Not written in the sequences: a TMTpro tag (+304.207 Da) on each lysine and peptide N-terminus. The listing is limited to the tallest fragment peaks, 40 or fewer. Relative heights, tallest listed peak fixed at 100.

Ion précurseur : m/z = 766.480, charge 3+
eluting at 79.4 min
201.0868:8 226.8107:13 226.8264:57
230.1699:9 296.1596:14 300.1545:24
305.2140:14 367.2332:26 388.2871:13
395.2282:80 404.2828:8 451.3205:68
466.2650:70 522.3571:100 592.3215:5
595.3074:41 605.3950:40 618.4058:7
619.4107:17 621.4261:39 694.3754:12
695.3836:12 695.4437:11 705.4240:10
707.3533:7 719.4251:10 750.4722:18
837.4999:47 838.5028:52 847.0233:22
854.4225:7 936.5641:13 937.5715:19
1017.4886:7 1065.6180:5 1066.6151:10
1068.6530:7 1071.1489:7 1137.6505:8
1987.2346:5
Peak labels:
- 451.3205: y1
- 838.5028: b10-NH3^2+
- 605.3950: y3
- 847.0233: b10^2+
- 305.2140: tag ion
- 719.4251: b4
- 404.2828: b1
Candidate: VLSDVSLELKPGK
Confidence: strong
Modifications: only the fixed ones; Chemical formula: C86[13C]21H184N18[15N]6O29; Calculated monoisotopic mass: 2296.4188 Da; Share of listed intensity explained: 23%; Backbone bonds with an ion: 4 of 12; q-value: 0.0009; Precursor neutral mass: 2296.418 Da

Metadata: Enzyme: trypsin. Data were collected on Orbitrap Fusion Lumos.